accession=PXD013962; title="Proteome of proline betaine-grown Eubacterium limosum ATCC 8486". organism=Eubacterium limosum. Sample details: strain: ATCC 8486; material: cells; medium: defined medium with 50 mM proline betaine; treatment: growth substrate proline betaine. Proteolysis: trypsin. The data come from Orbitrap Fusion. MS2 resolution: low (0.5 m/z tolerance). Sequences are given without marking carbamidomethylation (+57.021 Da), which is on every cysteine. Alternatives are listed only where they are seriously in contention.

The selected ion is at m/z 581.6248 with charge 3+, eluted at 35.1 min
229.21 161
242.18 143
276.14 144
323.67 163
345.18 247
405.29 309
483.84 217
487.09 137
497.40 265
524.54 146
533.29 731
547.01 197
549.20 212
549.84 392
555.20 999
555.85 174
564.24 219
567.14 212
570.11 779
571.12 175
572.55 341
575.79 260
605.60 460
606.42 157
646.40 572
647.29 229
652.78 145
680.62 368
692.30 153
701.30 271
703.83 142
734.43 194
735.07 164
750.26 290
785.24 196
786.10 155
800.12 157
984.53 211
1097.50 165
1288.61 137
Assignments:
276.14 y2
405.29 y3
533.29 y4
646.40 y5
323.67 y5^2
497.40 y8^2
750.26 b6
984.53 b8
1097.50 b9
549.20 b9^2
605.60 b10^2
734.43 b12^2
785.24 b13^2
483.84 b8-18^2
575.79 precursor-18^3
647.29 y5 isotope
Suggested sequence: YNTELESFILQETR 0.90
Monoisotopic mass: 1741.8523 Da
Mass error: +0.2 ppm
Share of listed intensity explained: 43%
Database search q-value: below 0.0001
Precursor neutral mass: 1741.853 Da
Stretches of unproven order: Y1-E6, S7-F8